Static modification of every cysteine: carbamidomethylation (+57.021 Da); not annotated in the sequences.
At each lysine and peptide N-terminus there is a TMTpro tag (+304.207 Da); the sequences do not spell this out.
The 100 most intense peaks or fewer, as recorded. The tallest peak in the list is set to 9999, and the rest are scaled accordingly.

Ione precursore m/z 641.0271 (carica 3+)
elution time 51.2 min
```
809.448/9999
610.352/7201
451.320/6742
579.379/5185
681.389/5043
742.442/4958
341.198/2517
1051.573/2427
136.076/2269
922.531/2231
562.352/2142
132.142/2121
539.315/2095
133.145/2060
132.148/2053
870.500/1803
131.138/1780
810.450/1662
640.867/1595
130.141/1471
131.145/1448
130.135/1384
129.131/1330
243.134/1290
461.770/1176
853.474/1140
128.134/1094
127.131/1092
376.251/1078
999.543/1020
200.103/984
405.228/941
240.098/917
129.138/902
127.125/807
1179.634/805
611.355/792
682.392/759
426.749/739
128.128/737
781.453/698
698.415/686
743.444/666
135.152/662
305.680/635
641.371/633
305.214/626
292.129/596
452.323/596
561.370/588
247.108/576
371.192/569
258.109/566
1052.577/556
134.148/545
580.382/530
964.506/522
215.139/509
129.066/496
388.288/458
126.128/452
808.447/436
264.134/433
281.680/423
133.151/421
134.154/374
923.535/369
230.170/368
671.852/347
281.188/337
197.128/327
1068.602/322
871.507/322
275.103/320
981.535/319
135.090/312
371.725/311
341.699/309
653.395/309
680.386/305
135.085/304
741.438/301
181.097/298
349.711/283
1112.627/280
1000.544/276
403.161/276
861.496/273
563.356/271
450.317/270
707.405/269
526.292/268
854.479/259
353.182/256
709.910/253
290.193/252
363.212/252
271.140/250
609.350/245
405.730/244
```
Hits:
* AYAAQLEQYQK - 99%
Elemental formula: C75[13C]14H139N17[15N]4O25; Theoretical neutral mass: 1920.0602 Da; Mass error: -0.4 ppm; Cleavages seen: 10 of 10; From protein: Beta-soluble NSF attachment protein (Napb, P28663); Location: 170-180; Taxon: Mus musculus
What each peak is: 126.13: reporter | 127.13: reporter | 127.13: reporter | 128.13: reporter | 128.13: reporter | 129.13: reporter | 129.14: reporter | 130.14: reporter | 130.14: reporter | 131.14: reporter | 131.15: reporter | 132.14: reporter | 132.15: reporter | 133.15: reporter | 133.15: reporter | 134.15: reporter | 134.15: reporter | 135.15: reporter | 136.08: immonium Y | 200.10: AQ internal | 215.14: LE-CO internal | 240.10: EQ-H2O internal | 243.13: LE internal | 258.11: EQ internal | 264.13: QY-CO internal | 271.14: AAQ internal | 281.68: y2-NH3 2+ | 290.19: y2 2+ | 292.13: QY internal | 305.21: tag ion | 353.18: QLE-H2O internal | 363.21: y3-NH3 2+ | 371.19: QLE internal | 371.73: y3 2+ | 376.25: b1 | 451.32: y1 | 452.32: y1 M+1 | 539.32: b2 | 561.37: y2-H2O | 562.35: y2-NH3 | 563.36: y2-NH3 M+1 | 579.38: y2 | 580.38: y2 M+1 | 610.35: b3 | 611.36: b3 M+1 | 653.40: a4 | 681.39: b4 | 682.39: b4 M+1 | 742.44: y3 | 743.44: y3 M+1 | 781.45: a5 | 809.45: b5 | 810.45: b5 M+1 | 853.47: y4-NH3 | 854.48: y4-NH3 M+1 | 870.50: y4 | 871.51: y4 M+1 | 922.53: b6 | 923.54: b6 M+1 | 981.54: y5-H2O | 999.54: y5 | 1000.54: y5 M+1 | 1051.57: b7 | 1052.58: b7 M+1 | 1112.63: y6 | 1179.63: b8

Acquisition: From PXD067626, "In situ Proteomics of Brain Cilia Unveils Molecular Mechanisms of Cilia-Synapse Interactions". The biological material was derived from Mus musculus. Recorded for this sample: extract: streptavidin-enriched biotinylated proteins; fraction: fraction 6. The proteins were cleaved with trypsin. Precursor fragmentation: HCD.